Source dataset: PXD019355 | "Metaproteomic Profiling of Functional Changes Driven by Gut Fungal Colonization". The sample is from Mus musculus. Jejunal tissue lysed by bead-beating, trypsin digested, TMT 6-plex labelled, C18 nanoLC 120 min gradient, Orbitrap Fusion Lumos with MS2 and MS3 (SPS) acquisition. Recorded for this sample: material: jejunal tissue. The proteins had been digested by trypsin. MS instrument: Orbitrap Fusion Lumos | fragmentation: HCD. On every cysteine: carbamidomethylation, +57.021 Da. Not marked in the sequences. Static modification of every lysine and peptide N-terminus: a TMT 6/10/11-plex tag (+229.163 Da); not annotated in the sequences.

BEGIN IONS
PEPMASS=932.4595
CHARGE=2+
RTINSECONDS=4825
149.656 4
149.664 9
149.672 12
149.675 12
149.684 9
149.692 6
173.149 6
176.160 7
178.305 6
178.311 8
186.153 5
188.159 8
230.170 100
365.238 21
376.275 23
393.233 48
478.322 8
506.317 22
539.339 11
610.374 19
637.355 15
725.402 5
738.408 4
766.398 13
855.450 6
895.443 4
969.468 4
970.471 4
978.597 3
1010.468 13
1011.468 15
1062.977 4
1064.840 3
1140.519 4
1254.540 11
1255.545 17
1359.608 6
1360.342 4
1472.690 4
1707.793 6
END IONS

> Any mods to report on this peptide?
Modifications to report: none.

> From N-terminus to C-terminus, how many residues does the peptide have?
The peptide has 11 residues.

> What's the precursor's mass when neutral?
Computed: 1862.904 Da. Method: (m/z − 1.00728) × 2.

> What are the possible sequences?
- YLMEEDEDAYK - 0.99

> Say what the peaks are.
{"376.275": "y1", "539.339": "y2", "610.374": "y3", "725.402": "y4", "969.468": "y6", "393.233": "b1", "506.317": "b2", "637.355": "b3", "766.398": "b4", "895.443": "b5", "1010.468": "b6", "1254.540": "b8", "365.238": "a1", "478.322": "a2", "738.408": "a4", "230.170": "cleaved tag", "970.471": "y6 isotope", "1011.468": "b6 isotope", "1255.545": "b8 isotope"}

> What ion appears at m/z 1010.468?
For m/z 1010.468, the assignment is b6: the first 6 residues (YLMEED), charge 1+.

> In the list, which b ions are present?
b1, b2, b3, b4, b5, b6 and b8.

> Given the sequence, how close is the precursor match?
A theoretical m/z of 932.4580 puts the error at +1.6 ppm.

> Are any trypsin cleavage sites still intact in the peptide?
Count: 0.